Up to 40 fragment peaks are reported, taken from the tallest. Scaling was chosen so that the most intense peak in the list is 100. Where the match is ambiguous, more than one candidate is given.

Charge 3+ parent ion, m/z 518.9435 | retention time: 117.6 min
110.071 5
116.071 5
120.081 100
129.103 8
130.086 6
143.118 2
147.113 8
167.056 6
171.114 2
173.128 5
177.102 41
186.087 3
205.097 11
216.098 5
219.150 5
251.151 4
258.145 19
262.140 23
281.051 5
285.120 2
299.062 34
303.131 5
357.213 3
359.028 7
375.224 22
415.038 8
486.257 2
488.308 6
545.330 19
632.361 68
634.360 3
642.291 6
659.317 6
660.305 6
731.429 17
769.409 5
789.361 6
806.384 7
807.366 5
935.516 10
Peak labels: 147.113: y(1) +K, 262.140: y(2) +D, 375.224: y(3) +I, 488.308: y(4) +I, 545.330: y(5) +G, 632.361: y(6) +S, 731.429: y(7) +V, 935.516: y(9) +GF, 205.097: b(2) +GF, 129.103: y(1)-H2O, 130.086: y(1)-NH3, 357.213: y(3)-H2O, 659.317: b(7)-H2O, 660.305: b(7)-NH3, 806.384: b(8)-H2O, 807.366: b(8)-NH3, 177.102: a(2), 143.118: int(LG-CO), 171.114: int(LG), 216.098: int(TN), 258.145: int(SLG), 285.120: int(TNS-H2O), 303.131: int(TNS), 120.081: imm. F
Candidates:
1. GFTNSLGFVSGIIDK: 0.99
Molecular formula: C71H111N17O22
Calculated monoisotopic mass: 1553.8090 Da
Bond coverage: 9 of 14
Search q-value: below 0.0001
Protein: Uncharacterized protein (NEMVEDRAFT_v1g247512, A7SUN8)
Measured neutral mass: 1553.809 Da
Stretches of unproven order: G1-F2, T3-L6, G7-F8

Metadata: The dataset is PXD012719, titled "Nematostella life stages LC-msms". The sample under study is from Nematostella vectensis. The study compares proteomes, especially toxin abundances, across life stages of the sea anemone Nematostella vectensis. Unfertilized eggs (4 replicates) were re-run separately from other stages to avoid carry-over of abundant adult toxins, and one adult female sample was re-run for comparability with the earlier dataset. The protein sample was treated with trypsin for digestion. How were the spectra acquired? On Q Exactive, using HCD.